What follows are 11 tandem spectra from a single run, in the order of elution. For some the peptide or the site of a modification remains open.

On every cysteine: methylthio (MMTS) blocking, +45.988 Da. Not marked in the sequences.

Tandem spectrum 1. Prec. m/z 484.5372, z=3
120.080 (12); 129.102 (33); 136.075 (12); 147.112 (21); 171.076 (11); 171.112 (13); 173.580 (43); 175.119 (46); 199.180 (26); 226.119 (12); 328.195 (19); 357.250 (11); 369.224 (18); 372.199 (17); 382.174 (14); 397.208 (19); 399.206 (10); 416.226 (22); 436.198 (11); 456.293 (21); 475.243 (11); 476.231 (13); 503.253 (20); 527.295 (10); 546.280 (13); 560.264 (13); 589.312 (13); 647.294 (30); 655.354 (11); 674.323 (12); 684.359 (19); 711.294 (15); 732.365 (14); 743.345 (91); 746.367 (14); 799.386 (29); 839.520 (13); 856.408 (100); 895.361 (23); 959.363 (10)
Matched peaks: 171.112 = b2 | 175.119 = y1 | 372.199 = y4-CH4SO | 436.198 = y4 | 475.243 = b5-H2O | 476.231 = b5-NH3 | 560.264 = y6-CH4SO | 647.294 = y7-CH4SO | 711.294 = y7 | 746.367 = y8-CH4SO | 895.361 = y9-CH4SO | 959.363 = y9
Candidate sequences:
1. IGQGHCVSGMGM(ox)GR [likely]
2. IGQGHCVSGM(ox)GMGR [unlikely]
The doubt is over which residue is modified.
Source protein: Fibrillin-1 (Fbn1, Q61554)
Measured neutral mass: 1450.590 Da

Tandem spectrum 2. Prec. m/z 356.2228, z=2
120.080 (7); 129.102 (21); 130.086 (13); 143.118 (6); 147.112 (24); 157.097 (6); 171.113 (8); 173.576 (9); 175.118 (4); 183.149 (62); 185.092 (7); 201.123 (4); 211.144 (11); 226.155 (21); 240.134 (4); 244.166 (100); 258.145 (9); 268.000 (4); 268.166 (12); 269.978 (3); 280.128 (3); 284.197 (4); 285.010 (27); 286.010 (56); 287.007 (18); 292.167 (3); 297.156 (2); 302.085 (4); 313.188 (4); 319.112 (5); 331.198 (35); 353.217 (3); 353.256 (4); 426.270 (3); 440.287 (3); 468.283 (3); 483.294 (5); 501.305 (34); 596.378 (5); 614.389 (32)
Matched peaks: 129.102 = y1-H2O | 130.086 = y1-NH3 | 143.118 = a2 | 147.112 = y1 | 171.113 = b2 | 226.155 = y2-H2O | 244.166 = y2 | 268.166 = b3 | 426.270 = y4-H2O | 440.287 = a5 | 468.283 = b5
Candidate sequences:
1. AVPSIPK [possible]
Measured neutral mass: 710.431 Da

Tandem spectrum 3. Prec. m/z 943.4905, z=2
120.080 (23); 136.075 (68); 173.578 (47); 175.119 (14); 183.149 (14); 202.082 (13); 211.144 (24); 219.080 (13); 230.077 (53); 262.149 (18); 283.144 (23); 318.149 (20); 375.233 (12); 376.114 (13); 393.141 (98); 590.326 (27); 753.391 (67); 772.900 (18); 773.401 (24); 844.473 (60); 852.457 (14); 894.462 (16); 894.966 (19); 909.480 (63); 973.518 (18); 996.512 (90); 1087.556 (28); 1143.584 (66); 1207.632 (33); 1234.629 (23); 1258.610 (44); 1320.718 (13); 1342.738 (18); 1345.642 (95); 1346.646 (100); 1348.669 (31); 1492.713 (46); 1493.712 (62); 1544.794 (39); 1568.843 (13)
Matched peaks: 120.080 = imm F | 175.119 = y1 | 183.149 = a2 | 211.144 = b2 | 772.900 = y13++ | 773.401 = y13++ isotope | 844.473 = y7 | 973.518 = y8 | 1087.556 = y9 | 1234.629 = y10 | 1348.669 = y11 | 1544.794 = y13
Candidate sequences:
1. IPMPVNFNEPLSMLQR [confident]
Calculated mass: 1884.9590 Da
Intensity explained: 21%
Measured neutral mass: 1884.966 Da
Order taken from the database: I1-P2, P4-V5, P10-Q15

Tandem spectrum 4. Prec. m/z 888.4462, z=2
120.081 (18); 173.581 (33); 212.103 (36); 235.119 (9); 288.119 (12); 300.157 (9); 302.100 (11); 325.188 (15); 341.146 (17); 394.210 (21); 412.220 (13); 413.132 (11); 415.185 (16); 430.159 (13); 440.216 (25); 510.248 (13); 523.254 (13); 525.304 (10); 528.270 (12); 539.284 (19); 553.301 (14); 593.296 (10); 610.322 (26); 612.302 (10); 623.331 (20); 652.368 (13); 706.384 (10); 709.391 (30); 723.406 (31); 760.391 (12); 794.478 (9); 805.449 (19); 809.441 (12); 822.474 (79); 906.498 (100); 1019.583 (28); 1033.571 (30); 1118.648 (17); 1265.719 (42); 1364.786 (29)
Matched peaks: none made
Candidate sequences: no peptide assigned
Measured neutral mass: 1774.878 Da
Seems to contain ions of: LPENVVAVPNLSEAVQDADLLVFVIPHQFIHK, 4+, precursor 888.74. Ions: 553.301 = b5 | 652.368 = b6 | 723.406 = b7 | 809.441 = y6 | 822.474 = b8 | 906.498 = y7 | 1019.583 = y8 | 1033.571 = b10 | 1118.648 = y9 | 1265.719 = y10 | 1364.786 = y11

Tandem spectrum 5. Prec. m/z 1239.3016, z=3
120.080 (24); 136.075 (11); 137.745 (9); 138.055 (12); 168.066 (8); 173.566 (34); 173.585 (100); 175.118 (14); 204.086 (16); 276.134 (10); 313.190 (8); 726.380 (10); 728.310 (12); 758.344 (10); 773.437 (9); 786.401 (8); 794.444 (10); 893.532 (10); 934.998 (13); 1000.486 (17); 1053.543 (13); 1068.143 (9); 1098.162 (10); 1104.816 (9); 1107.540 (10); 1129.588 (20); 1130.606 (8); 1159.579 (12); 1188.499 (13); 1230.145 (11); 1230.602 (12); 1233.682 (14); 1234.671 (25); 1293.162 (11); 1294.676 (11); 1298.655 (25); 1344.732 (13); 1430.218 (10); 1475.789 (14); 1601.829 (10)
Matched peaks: none made
Candidate sequences: unknown
Measured neutral mass: 3714.883 Da

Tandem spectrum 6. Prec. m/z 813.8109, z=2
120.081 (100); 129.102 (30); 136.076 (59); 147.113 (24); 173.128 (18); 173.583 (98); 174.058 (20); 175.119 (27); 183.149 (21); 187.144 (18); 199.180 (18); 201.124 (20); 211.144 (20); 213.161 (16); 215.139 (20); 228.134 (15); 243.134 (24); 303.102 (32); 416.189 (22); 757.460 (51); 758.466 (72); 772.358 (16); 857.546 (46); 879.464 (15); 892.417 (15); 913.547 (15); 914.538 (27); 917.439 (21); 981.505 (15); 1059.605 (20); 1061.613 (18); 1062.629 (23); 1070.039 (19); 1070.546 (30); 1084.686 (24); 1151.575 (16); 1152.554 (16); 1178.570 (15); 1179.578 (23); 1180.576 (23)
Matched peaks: none made
Candidate sequences: unidentified
Measured neutral mass: 1625.607 Da

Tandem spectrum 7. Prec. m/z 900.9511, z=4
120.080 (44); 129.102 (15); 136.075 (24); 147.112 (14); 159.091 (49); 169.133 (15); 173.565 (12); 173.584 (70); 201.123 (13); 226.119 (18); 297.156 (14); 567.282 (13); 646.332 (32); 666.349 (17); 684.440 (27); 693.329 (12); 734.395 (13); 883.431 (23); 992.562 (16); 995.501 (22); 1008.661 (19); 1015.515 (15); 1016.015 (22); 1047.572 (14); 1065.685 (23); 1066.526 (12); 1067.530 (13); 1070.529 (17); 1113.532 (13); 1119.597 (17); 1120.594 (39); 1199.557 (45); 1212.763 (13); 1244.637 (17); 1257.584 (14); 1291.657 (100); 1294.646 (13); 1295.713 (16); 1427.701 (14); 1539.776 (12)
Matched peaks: 120.080 = imm F | 129.102 = y1-H2O | 147.112 = y1 | 159.091 = imm W | 201.123 = internal SI | 226.119 = internal PQ | 297.156 = internal PQA | 567.282 = y5 | 646.332 = y12++ | 666.349 = y6 | 995.501 = y9 | 1066.526 = y10 | 1067.530 = y10 isotope | 1070.529 = b11 | 1199.557 = b12 | 1291.657 = y12
Candidate sequences:
1. LGGDNTQLEAAEWLGLLGDEQVPQAESIVDAFSK [possible]
Measured neutral mass: 3599.775 Da

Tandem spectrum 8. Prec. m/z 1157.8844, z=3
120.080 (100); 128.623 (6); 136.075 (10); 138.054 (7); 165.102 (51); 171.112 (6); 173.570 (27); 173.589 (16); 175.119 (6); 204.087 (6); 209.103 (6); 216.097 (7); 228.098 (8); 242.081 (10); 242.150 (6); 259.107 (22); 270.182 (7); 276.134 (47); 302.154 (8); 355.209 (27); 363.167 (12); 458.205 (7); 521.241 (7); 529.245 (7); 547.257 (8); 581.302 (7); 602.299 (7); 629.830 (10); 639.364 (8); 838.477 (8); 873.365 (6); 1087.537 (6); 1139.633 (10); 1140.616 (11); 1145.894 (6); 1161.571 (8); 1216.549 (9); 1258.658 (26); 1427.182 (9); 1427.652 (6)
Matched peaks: none made
Candidate sequences: unknown
Measured neutral mass: 3470.631 Da

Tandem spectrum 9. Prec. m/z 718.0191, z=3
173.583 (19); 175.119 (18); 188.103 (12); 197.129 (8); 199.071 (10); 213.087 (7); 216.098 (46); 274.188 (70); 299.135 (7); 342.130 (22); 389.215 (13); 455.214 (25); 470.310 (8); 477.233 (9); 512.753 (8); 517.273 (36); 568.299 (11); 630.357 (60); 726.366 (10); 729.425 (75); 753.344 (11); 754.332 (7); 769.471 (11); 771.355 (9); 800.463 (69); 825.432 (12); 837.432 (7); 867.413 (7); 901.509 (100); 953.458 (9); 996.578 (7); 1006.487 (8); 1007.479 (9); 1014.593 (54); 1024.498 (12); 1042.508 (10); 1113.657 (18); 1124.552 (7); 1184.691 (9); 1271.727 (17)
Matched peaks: none made
Candidate sequences: unassigned
Measured neutral mass: 2151.035 Da

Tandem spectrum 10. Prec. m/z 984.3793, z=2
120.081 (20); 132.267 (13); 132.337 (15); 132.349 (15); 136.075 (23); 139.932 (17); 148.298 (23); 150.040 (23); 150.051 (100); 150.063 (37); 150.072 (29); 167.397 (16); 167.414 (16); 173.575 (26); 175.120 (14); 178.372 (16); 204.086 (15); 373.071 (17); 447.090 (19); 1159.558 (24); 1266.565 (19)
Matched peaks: none made
Candidate sequences: no peptide assigned
Measured neutral mass: 1966.744 Da

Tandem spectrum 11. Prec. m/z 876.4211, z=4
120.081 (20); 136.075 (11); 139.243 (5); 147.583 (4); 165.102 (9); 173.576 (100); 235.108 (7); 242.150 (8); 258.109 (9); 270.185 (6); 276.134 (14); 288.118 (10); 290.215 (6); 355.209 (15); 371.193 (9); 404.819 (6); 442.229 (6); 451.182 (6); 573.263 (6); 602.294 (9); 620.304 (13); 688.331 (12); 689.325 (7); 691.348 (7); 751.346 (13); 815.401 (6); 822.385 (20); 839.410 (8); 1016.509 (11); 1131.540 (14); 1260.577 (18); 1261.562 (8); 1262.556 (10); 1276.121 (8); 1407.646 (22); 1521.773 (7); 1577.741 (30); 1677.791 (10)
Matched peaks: 120.081 = imm F | 136.075 = imm Y | 235.108 = internal AY | 242.150 = internal LQ | 258.109 = internal QE | 276.134 = b2 | 288.118 = internal EAS | 355.209 = y3 | 371.193 = internal LQE | 442.229 = internal ALQE | 451.182 = internal SEAY | 602.294 = b6-H2O | 620.304 = b6 | 688.331 = y6 | 751.346 = b7 | 822.385 = b8 | 1016.509 = y9 | 1131.540 = y10 | 1260.577 = y11 | 1276.121 = y23-NH3++ | 1407.646 = y12 | 1577.741 = y14
Candidate sequences:
1. FQSSAVMALQEASEAYLVGLFEDTNLCAIHAK [probable]
Calculated mass: 3501.6618 Da
Intensity explained: 58%
Measured neutral mass: 3501.655 Da
Order taken from the database: F1-Q2, S3-V6, L9-V18, G19-L20, T24-L26, C27-I29, H30-K32

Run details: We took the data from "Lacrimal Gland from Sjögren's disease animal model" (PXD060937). Species sampled: Mus musculus. Conditions of this sample: material: lacrimal gland; strain: NOR/LtJ (NOD-derived); health: Sjögren's disease model (dry eye); time: 38 weeks of age; extract: urea lysate, S-Trap tryptic digest. Enzyme: trypsin. Spectra were recorded on Orbitrap Fusion ETD using HCD fragmentation.